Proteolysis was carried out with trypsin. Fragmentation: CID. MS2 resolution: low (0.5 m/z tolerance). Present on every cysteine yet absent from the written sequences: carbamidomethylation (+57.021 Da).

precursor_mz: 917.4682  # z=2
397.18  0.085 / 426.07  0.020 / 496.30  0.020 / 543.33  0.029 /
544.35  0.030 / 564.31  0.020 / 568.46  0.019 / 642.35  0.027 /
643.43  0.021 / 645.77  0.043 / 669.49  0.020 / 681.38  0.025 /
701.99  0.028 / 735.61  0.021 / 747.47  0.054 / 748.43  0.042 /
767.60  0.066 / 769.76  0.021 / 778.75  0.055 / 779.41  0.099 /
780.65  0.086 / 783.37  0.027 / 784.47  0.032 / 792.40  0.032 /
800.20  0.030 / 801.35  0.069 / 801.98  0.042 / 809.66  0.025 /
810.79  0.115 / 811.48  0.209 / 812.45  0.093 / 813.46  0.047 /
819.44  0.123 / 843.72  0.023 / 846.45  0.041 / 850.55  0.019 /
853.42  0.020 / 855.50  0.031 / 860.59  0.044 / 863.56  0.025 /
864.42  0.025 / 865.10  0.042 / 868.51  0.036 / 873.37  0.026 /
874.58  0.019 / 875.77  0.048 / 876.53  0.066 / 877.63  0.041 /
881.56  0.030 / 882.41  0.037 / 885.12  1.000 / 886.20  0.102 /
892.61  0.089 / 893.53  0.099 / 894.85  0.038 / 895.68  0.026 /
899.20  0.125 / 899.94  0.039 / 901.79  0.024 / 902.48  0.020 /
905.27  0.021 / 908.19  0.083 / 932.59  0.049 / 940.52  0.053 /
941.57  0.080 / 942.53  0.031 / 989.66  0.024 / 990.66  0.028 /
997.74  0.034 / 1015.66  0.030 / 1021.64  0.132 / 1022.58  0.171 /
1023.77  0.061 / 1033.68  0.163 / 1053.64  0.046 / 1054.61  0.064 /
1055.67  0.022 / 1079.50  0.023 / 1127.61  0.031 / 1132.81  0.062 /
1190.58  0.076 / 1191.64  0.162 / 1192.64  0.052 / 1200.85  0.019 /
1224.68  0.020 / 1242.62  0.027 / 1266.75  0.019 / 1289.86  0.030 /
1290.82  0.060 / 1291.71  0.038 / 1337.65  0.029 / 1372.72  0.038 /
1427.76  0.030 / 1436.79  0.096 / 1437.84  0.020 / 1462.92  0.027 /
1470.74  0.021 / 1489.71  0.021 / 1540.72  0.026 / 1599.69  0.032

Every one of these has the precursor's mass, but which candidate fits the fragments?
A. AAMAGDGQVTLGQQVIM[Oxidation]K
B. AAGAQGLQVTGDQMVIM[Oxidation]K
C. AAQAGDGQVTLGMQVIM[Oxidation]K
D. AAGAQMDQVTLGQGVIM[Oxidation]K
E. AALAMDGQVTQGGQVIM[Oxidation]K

Option A. b and y ions that find a matching peak: 15 for A, 4 for B, 7 for C, 6 for D and 7 for E.

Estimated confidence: 99%
Matched peaks:
783.37 b9-H2O
784.47 b9-NH3
801.35 b9
819.44 y7
902.48 b10
908.19 p-H2O^2
932.59 y8
1033.68 y9
1054.61 b12-H2O
1132.81 y10
1427.76 b15
1489.71 y14
1540.72 b16